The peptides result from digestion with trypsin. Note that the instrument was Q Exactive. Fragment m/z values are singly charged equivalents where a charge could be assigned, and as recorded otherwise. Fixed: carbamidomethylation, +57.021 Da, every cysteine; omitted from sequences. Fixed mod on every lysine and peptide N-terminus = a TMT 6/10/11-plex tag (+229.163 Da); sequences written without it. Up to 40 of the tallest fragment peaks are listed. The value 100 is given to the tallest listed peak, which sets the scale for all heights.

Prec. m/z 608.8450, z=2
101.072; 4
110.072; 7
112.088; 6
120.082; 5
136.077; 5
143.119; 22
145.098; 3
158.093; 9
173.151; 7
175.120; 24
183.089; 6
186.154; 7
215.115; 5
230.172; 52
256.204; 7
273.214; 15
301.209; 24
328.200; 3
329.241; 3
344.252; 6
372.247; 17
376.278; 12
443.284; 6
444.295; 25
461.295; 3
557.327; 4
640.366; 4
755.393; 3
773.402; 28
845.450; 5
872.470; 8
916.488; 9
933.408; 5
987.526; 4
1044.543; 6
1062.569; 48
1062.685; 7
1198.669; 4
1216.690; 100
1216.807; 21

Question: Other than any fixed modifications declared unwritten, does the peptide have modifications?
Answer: The answer is no.

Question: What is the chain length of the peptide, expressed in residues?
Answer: 11 residues.

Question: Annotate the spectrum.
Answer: 175.120 [y1]; 444.295 [y4]; 845.450 [y9]; 916.488 [y10]; 301.209 [b1]; 372.247 [b2]; 557.327 [b5]; 773.402 [b7]; 872.470 [b8]; 158.093 [y1-NH3]; 215.115 [y2-NH3]; 328.200 [y3-NH3]; 640.366 [b6-H2O]; 755.393 [b7-H2O]; 273.214 [a1]; 344.252 [a2]; 1216.690 [precursor]; 112.088 [Imm-R-NH3]; 230.172 [cleaved tag]

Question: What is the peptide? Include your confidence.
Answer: AAGGATDVLGR
Confidence: 0.99